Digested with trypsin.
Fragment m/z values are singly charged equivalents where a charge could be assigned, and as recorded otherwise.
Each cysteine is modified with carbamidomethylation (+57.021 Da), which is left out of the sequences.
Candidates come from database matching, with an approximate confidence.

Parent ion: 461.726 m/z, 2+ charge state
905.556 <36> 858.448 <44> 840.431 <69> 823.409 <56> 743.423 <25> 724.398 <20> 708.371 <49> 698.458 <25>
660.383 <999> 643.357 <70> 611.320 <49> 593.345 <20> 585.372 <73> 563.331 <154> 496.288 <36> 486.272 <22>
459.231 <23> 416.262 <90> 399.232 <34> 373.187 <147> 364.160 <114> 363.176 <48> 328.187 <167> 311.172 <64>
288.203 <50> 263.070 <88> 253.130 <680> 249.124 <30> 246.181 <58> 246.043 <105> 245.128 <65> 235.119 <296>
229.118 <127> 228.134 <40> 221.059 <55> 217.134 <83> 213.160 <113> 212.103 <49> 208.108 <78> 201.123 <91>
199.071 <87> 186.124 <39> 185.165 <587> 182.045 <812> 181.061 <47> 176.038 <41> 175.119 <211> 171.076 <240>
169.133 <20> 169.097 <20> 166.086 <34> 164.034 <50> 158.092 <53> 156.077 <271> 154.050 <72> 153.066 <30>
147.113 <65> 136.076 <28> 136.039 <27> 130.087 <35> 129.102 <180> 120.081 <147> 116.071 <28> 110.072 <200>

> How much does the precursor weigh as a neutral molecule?
Taking the proton mass 1.00728 off the m/z and then multiplying by 2 gives 921.437 Da.

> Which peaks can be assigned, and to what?
175.119 y1, 288.203 y2, 416.262 y3, 563.331 y4, 660.383 y5, 263.070 b2, 158.092 y1-NH3, 399.232 y3-NH3, 643.357 y5-NH3, 743.423 y6-CH4SO, 199.071 b2-CH4SO, 373.187 internal-PFQ, 486.272 internal-PFQL, 120.081 immonium F

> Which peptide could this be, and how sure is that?
1. DM[+15.9949]PFQLR	firm

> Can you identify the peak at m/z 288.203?
The peak at m/z 288.203 is assigned to y2, which represents the last 2 residues (LR), charge 1+.

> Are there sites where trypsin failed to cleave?
None were missed.

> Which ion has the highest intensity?
mz=660.383; ion=y5; description=the last 5 residues (PFQLR), charge 1+

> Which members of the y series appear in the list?
y1, y2, y3, y4 and y5.